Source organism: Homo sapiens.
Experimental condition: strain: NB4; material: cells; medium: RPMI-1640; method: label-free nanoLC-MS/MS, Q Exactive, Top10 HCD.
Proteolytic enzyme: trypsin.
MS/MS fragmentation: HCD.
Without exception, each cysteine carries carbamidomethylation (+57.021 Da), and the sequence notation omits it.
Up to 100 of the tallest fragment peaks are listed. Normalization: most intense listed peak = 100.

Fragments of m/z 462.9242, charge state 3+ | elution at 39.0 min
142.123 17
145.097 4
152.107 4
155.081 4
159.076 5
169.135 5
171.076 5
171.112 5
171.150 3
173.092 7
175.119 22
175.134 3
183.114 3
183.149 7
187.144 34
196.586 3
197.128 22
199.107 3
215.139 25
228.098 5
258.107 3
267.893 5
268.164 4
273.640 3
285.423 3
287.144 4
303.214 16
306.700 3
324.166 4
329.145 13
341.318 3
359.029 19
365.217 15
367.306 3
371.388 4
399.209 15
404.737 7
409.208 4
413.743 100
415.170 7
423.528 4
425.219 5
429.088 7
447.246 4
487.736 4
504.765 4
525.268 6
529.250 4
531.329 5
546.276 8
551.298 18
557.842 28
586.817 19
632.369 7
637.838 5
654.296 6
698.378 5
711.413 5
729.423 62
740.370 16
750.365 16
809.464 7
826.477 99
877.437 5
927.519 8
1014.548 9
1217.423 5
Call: LTASSTPPTLDRK (confidence 0.99)
Modifications: none; Formula: C59H103N17O21; Theoretical neutral mass: 1385.7514 Da; Share of listed intensity explained: 61%; From protein: Exportin-4 (XPO4, Q9C0E2); Position in protein: 1116-1128; Neutral mass: 1385.751 Da
Peak labels: 303.214 = y2 | 531.329 = y4 | 632.369 = y5 | 729.423 = y6 | 365.217 = y6(2+) | 826.477 = y7 | 413.743 = y7(2+) | 927.519 = y8 | 1014.548 = y9 | 551.298 = y10(2+) | 586.817 = y11(2+) | 215.139 = b2 | 711.413 = y6-H2O | 404.737 = y7-H2O(2+) | 197.128 = b2-H2O | 268.164 = b3-H2O | 187.144 = a2 | 145.097 = internal-TA-CO | 155.081 = internal-TA-H2O | 159.076 = internal-AS | 171.112 = internal-TP-CO | 173.092 = internal-TA | 199.107 = internal-TP